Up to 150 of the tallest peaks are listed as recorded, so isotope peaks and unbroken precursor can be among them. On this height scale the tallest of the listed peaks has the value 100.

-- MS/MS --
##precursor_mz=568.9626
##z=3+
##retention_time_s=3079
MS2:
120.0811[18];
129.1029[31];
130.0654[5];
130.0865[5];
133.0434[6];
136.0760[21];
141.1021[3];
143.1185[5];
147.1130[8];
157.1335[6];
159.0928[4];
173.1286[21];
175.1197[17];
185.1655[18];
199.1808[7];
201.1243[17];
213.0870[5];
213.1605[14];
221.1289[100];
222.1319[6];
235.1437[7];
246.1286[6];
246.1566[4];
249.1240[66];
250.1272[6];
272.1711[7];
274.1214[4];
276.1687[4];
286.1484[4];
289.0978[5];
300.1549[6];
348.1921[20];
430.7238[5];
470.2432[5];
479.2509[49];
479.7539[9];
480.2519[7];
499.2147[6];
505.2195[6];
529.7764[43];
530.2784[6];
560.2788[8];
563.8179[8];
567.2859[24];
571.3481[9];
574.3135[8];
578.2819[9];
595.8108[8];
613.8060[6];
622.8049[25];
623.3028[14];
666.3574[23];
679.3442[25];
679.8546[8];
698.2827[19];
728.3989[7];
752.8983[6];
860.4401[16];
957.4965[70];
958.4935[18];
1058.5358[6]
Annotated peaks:
- y1 +R, 175.1197
- y2 +T, 276.1687
- y4 +QY, 567.2859
- y5 +V, 666.3574
- y7 +GH, 860.4401
- y7^2, 430.7238
- y8 +P, 957.4965
- y8^2, 479.2509
- y9 +T, 1058.5358
- y9^2, 529.7764
- y11^2 +AD, 622.8049
- y12^2 +L, 679.3442
- b2 +TF, 249.1240
- b3 +V, 348.1921
- y8-H2O^2, 470.2432
- y10-H2O^2, 578.2819
- y11-H2O^2, 613.8060
- a2, 221.1289
- int. VL-CO, 185.1655
- int. VL, 213.1605
- int. LAD, 300.1549
- Imm-F, 120.0811
- Imm-Y, 136.0760
- a2 13C, 222.1319
- b2 13C, 250.1272
- y8^2 13C, 479.7539
- y8^2 13C2, 480.2519
- y9^2 13C, 530.2784
- y11^2 13C, 623.3028
- y8 13C, 958.4935
Top candidate: TFVLADTPGHVQYTR
P(correct): 99%
Mods: none; Monoisotopic mass: 1703.8631 Da; Explained intensity: 72%; Bond coverage: 10 of 14

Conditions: Digestion was done with trypsin. Mass spectrometer Q Exactive, fragmentation HCD.